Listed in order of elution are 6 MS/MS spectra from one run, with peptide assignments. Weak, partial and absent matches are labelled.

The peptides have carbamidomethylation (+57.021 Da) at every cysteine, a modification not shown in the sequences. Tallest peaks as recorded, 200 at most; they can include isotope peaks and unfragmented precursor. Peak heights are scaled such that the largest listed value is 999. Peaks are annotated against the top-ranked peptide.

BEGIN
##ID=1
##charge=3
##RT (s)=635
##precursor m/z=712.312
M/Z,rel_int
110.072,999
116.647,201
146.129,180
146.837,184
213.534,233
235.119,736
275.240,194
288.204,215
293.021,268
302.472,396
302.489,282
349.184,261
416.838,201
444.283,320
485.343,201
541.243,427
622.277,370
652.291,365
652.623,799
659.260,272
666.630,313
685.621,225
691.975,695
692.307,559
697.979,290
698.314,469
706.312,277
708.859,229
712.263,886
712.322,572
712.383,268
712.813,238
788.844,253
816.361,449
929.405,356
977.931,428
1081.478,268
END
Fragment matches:
y3 +SSR	349.184
y6 +SAD	622.277
y8 +GH	816.361
y11 +AGH	1081.478
y11^2	541.243
b2 +HP	235.119
p-17^3	706.312
imm(H)	110.072
Assignment: HPGSHHEDRAGHGHSADSSR with an M+1 precursor
Estimated probability: 0.70
Close rivals: none of these, 0.30

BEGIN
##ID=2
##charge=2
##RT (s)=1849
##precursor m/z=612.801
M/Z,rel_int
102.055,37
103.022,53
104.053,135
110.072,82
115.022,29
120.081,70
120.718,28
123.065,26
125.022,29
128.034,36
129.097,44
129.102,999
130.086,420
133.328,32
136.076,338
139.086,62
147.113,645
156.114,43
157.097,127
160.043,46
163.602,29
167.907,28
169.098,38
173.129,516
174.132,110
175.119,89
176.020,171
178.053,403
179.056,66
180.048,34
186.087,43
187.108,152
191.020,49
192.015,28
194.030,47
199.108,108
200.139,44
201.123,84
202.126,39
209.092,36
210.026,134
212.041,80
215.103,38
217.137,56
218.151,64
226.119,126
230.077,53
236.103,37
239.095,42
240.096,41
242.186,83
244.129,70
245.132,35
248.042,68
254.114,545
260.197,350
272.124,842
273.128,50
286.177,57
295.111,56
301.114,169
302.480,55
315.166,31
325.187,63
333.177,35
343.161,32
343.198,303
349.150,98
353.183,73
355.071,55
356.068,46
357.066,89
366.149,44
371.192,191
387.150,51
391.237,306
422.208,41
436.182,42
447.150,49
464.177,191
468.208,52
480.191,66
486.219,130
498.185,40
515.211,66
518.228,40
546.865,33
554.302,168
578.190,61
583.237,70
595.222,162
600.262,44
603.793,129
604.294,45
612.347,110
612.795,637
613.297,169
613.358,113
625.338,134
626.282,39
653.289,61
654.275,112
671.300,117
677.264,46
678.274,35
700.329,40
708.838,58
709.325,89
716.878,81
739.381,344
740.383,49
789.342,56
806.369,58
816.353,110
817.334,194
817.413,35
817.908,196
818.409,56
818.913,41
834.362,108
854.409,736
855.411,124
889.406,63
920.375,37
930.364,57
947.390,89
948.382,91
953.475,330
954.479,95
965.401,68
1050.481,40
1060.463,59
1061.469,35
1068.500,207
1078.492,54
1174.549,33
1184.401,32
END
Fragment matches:
y1 +K	147.113
y2 +I	260.197
y3 +M	391.237
y4 +Y	554.302
y5 +A	625.338
y6 +N	739.381
y7 +D	854.409
y8 +V	953.475
y9 +D	1068.500
b1 +[Formyl]-K	157.097
b2 +D	272.124
b3 +V	371.192
b4 +D	486.219
b5 +N	600.262
b6 +A	671.300
b7 +Y	834.362
b8 +M	965.401
b9 +I	1078.492
y1-17	130.086
y2-18	242.186
b2-18	254.114
b3-18	353.183
b4-18	468.208
b5-17	583.237
b6-18	653.289
b6-17	654.275
b7-18	816.353
b7-17	817.334
b8-18	947.390
b8-17	948.382
a1	129.102
a2	244.129
a3	343.198
a7	806.369
p-18^2	603.793
int. NA	186.087
int. DV-28	187.108
int. DV	215.103
int. MI-28	217.137
int. DN	230.077
int. MI	245.132
int. YM	295.111
int. DNA	301.114
int. NAY	349.150
int. AYM	366.149
int. DNAY	464.177
int. NAYM	480.191
imm(M)	104.053
imm(Y)	136.076
b2 isotope	273.128
p-18^2 isotope	604.294
y6 isotope	740.383
y7 isotope	855.411
y8 isotope	954.479
Assignment: [Formyl]-KDVDNAYMIK
Estimated probability: 0.90
Cleavages seen: 9 of 9

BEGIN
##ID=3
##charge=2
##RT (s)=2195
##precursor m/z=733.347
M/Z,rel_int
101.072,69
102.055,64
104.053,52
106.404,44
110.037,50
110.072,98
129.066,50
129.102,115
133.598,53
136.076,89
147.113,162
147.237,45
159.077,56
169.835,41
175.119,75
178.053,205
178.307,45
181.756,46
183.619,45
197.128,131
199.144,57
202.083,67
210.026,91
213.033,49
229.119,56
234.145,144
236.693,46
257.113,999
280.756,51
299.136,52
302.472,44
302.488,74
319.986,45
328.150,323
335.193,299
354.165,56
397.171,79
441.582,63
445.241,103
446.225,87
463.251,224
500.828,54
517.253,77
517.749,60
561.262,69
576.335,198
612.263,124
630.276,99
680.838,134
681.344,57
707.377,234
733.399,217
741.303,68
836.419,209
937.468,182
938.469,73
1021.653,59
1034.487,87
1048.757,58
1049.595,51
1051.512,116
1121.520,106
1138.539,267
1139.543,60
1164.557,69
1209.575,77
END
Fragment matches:
y1 +K	147.113
y2 +S	234.145
y3 +T	335.193
y4 +Q	463.251
y5 +I	576.335
y6 +M	707.377
y7 +E	836.419
y8 +T	937.468
y9 +N	1051.512
y10 +S	1138.539
y11 +A	1209.575
b2 +[Formyl]-EV	257.113
b3 +A	328.150
b6 +SNT	630.276
y1-18	129.102
y4-18	445.241
y4-17	446.225
y9-17	1034.487
y9-18^2	517.253
y10-17	1121.520
y10-17^2	561.262
b4-18	397.171
b6-18	612.263
b7-18	741.303
a2	229.119
int. AS	159.077
int. SN	202.083
imm(Q)	101.072
imm(E)	102.055
imm(M)	104.053
y8 isotope	938.469
y10 isotope	1139.543
Assignment: [Formyl]-EVASNTEMIQTSK
Estimated probability: 0.90
Cleavages seen: 11 of 12

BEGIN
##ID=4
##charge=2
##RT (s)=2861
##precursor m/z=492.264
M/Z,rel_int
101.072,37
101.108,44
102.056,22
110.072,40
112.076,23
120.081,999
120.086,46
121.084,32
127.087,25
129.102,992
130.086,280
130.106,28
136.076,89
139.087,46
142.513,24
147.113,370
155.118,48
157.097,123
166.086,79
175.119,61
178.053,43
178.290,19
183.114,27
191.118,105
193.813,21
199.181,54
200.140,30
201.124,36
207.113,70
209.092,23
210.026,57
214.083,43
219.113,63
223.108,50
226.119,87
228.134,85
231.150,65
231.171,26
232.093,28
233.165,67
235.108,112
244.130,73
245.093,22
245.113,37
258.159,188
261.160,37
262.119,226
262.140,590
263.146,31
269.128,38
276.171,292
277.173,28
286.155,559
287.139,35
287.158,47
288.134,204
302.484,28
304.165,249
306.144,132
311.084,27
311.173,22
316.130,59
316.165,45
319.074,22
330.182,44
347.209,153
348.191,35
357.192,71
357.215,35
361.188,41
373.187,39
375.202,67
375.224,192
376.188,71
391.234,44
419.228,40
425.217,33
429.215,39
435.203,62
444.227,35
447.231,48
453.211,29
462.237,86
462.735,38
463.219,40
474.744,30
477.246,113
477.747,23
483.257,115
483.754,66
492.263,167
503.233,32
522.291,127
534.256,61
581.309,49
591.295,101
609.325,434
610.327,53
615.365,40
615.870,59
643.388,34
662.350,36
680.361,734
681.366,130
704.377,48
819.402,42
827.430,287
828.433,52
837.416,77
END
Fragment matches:
y1 +K	147.113
y2 +D	262.140
y4 +IF	522.291
y5 +S	609.325
y6 +A	680.361
b2 +[Carbamyl]-FL	304.165
b3 +A	375.202
b4 +S	462.237
b7 +IFD	837.416
y1-18	129.102
y1-17	130.086
y2-18	244.130
y2-17	245.113
y6-18	662.350
b2-18	286.155
b3-18	357.192
b4-18	444.227
b6-18	704.377
b7-18	819.402
a2	276.171
a3	347.209
p-18^2	483.257
p^2	492.263
int. SI-18	183.114
int. SI	201.124
int. IF-28	233.165
int. IF	261.160
int. SIF-18	330.182
int. SIF	348.191
int. IFD	376.188
int. ASIF	419.228
int. SIFD	463.219
imm(K)	101.108
imm(F)	120.081
imm(F) isotope	121.084
y1-18 isotope	130.106
y2 isotope	263.146
a2 isotope	277.173
b2-18 isotope	287.158
p-18^2 isotope	483.754
y5 isotope	610.327
y6 isotope	681.366
Assignment: [Carbamyl]-FLASIFDK
Estimated probability: 0.50
Close rivals: [Carbamyl]-FLASFIDK, 0.30; none of these, 0.20

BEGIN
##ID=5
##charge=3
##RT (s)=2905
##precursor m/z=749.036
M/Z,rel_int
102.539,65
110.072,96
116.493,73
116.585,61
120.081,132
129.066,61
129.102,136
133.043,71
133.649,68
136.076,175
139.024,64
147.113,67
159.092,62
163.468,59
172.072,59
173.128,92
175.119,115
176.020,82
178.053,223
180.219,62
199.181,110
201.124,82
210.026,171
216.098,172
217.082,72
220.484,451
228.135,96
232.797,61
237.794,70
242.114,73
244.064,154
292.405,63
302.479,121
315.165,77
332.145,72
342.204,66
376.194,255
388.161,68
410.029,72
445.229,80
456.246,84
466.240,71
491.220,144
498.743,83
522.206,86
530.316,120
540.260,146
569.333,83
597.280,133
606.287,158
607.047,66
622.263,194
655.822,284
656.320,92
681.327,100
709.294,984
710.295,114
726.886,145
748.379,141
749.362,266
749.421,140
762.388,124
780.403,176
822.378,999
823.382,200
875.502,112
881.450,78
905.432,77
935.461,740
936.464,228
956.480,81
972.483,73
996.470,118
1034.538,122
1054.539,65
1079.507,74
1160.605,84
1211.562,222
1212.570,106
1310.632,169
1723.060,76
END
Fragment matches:
y1 +R	175.119
y3 +NS	376.194
y4 +D	491.220
y5 +M	622.263
y6 +S	709.294
y7 +L	822.378
y8 +I	935.461
y9 +V	1034.538
b2 +SQ	216.098
b4 +IH	466.240
b6 +QS	681.327
b7 +V	780.403
b8 +T	881.450
b9 +D	996.470
b9^2	498.743
b11 +TN	1211.562
b11^2	606.287
b12 +V	1310.632
b12^2	655.822
b7-18	762.388
b10-18	1079.507
b10-18^2	540.260
b11-18^2	597.280
int. VT-28	173.128
int. VT	201.124
int. TD	217.082
int. QSV	315.165
imm(H)	110.072
b12^2 isotope	656.320
y6 isotope	710.295
y7 isotope	823.382
y8 isotope	936.464
b11 isotope	1212.570
Assignment: SQIHQSVTDTNVILSMDNSR
Estimated probability: 0.99
Cleavages seen: 14 of 19

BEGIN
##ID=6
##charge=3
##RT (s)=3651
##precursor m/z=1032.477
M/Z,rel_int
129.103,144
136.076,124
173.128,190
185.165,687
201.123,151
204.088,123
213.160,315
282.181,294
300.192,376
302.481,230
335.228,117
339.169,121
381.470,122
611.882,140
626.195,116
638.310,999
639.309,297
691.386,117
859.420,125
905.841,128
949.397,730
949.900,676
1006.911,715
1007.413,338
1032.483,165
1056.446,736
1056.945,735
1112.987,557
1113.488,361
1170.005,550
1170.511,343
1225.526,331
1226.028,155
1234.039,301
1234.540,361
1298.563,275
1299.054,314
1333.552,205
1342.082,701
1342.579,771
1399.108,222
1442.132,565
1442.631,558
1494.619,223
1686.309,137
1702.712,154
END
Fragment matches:
y6	638.310
y14	1494.619
y17^2 +CSR	949.397
y18^2 +D	1006.911
y19^2 +V	1056.446
y20^2 +L	1112.987
y21^2 +N	1170.005
y22^2 +Q	1234.039
y23^2 +E	1298.563
y24^2 +S	1342.082
y26^2 +SL	1442.132
b2 +LV	213.160
b3 +S	300.192
y22-17^2	1225.526
y24-17^2	1333.552
b3-18	282.181
a2	185.165
p^3	1032.483
int. SL-28	173.128
int. SL	201.123
y6 isotope	639.309
y17^2 isotope	949.900
y18^2 isotope	1007.413
y19^2 isotope	1056.945
y20^2 isotope	1113.488
y21^2 isotope	1170.511
y22-17^2 isotope	1226.028
y22^2 isotope	1234.540
y23^2 isotope	1299.054
y24^2 isotope	1342.579
y26^2 isotope	1442.631
Assignment: LVSLSEQNLVDCSRPQGNQGCN[Deamidated]GGFMAR
Estimated probability: 0.75
Close rivals: LVSLSEQNLVDCSRPQGN[Deamidated]QGCNGGFMAR, 0.10; none of these, 0.15

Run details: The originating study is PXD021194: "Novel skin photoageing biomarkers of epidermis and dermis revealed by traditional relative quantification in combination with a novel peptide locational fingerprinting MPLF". Source species: Homo sapiens. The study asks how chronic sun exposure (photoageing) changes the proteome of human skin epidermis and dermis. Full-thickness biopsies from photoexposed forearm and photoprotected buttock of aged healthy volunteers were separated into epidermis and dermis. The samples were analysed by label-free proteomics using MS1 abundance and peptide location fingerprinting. Sample details: material: skin epidermis. Digest: trypsin. Instrument: Q Exactive; fragmentation: HCD.